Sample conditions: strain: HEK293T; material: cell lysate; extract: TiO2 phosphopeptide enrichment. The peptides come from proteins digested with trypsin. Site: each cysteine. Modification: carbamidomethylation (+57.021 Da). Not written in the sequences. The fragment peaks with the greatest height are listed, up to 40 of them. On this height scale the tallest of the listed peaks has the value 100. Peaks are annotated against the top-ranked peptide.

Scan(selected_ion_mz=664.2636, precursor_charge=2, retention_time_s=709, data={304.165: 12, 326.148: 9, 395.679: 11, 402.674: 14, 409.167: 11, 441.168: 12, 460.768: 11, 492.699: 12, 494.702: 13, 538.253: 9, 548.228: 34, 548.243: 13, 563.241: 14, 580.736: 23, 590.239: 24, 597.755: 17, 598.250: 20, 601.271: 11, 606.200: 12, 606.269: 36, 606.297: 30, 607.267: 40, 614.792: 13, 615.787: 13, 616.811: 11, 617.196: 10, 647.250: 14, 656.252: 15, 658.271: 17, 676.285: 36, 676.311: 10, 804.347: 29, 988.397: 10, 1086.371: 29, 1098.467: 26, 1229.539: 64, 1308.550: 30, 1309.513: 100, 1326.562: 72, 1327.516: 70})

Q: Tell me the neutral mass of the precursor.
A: Take the m/z, subtract 1.00728, multiply what remains by 2, and you get 1326.513 Da.

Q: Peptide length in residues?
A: Peptide length = 10 residues.

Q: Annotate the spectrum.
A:
- parent, 1327.52
- y5, 676.29
- y4, 548.23
- y6, 804.35
- y8, 1086.37
- y5-H2O, 658.27
- y6(2+), 402.67
- y8-H3PO4(2+), 494.70
- y2, 304.17
- y8-H3PO4, 988.40

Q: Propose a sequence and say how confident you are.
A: QLS(+79.97)DQQDEER [99%]

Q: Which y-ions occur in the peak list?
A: y2, y4, y5, y6 and y8.

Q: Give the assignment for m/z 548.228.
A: Peak m/z 548.228 -> y4: the last 4 residues (DEER), charge 1+.

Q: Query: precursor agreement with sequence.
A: From the calculated m/z, 664.2617, an error of +2.8 ppm follows.